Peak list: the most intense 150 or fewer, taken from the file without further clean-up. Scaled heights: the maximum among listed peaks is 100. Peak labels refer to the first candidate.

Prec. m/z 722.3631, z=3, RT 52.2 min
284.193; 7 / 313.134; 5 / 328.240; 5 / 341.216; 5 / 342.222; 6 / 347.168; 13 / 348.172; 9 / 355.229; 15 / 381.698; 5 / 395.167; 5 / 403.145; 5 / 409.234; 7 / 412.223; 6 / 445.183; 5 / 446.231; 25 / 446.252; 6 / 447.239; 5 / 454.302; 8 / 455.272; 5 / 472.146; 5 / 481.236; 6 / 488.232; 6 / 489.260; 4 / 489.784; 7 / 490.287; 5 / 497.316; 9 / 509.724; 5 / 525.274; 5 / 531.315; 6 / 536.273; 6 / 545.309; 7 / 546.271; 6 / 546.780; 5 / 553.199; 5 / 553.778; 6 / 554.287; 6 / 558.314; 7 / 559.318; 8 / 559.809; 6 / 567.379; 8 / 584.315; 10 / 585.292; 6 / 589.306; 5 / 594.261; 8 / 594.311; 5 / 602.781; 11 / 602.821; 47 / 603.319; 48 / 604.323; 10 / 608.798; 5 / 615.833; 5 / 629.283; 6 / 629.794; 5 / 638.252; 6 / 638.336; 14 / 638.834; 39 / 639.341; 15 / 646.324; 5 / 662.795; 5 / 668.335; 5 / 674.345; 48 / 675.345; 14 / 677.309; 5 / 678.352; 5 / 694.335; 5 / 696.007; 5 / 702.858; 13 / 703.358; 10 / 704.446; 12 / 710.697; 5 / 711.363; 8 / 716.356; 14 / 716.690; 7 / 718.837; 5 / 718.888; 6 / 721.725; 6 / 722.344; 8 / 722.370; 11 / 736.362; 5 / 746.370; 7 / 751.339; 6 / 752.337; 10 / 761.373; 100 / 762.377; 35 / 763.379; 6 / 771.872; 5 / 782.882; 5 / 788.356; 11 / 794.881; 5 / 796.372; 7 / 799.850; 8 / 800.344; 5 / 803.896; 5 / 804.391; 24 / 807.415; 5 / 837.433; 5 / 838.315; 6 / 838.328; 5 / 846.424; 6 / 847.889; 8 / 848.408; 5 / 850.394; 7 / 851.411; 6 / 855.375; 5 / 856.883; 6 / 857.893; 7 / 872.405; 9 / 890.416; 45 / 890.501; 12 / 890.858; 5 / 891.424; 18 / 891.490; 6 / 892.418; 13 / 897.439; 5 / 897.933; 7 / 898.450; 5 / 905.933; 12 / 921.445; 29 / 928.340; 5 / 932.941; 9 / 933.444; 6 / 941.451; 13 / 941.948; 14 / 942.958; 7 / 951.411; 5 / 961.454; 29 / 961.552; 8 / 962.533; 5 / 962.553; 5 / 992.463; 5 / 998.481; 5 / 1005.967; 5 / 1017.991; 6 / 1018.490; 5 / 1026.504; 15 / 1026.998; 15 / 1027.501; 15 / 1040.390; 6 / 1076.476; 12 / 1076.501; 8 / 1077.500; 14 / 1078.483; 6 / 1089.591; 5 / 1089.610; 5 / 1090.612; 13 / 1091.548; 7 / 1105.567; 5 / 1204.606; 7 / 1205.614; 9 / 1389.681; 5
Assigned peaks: 761.373 y7, 674.345 y6, 603.319 b12^2 M+1, 602.821 b12^2, 890.416 y8, 762.377 y7 M+1, 961.454 y9, 446.231 y4, 891.424 y8 M+1, 1026.998 y20^2 M+1, 1026.504 y20^2, 355.229 b4, 1027.501 y20^2 M+2, 716.356 precursor-18^3, 675.345 y6 M+1, 941.948 y18^2 M+1, 638.336 b13^2, 347.168 y3, 702.858 b14^2, 941.451 y18^2, 890.501 b9, 905.933 y17^2, 1076.476 y10, 704.446 b7, 722.370 precursor^3, 602.781 y11^2, 703.358 b14^2 M+1, 872.405 y8-18, 932.941 y18-17^2, 1205.614 b12 M+1, 594.261 y11-17^2, 961.552 b10, 799.850 y15^2, 847.889 y16-17^2, 567.379 b6, 454.302 b5, 559.318 y5, 284.193 b3, 716.690 precursor-18^3 M+1, 545.309 b11^2, 746.370 b15^2, 1204.606 b12, 933.444 y18-17^2 M+1, 481.236 y9^2, 851.411 b17-18^2, 1017.991 y20-17^2, 763.379 y7 M+2, 629.283 y12-18^2, 803.896 b16^2, 1089.610 b11, 1018.490 y20-17^2 M+1, 395.167 int HGEA, 341.216 int GIAV, 403.145 int DAES, 962.553 b10 M+1, 694.335 b14-17^2, 594.311 b12-17^2, 794.881 b16-18^2
Potential peptides: {"LGIAVIHGEAQDAESDLVDGR": "99%"}
Modified residues: none
Theoretical neutral mass: 2164.0760 Da
Share of listed intensity explained: 56%
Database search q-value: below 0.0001
From protein: Phosphoribosyl pyrophosphate synthase-associated protein 2 (PRPSAP2, O60256)
Location: 205-225
Protein's organism: Homo sapiens
Stretches of unproven order: G2-I3, G8-E9, D19-R21

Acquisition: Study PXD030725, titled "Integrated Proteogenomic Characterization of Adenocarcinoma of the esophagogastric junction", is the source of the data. The sample was sourced from Homo sapiens. Recorded for this sample: material: esophagogastric junction tissue. Digestion of the proteins employed trypsin. Acquisition instrument: autoflex.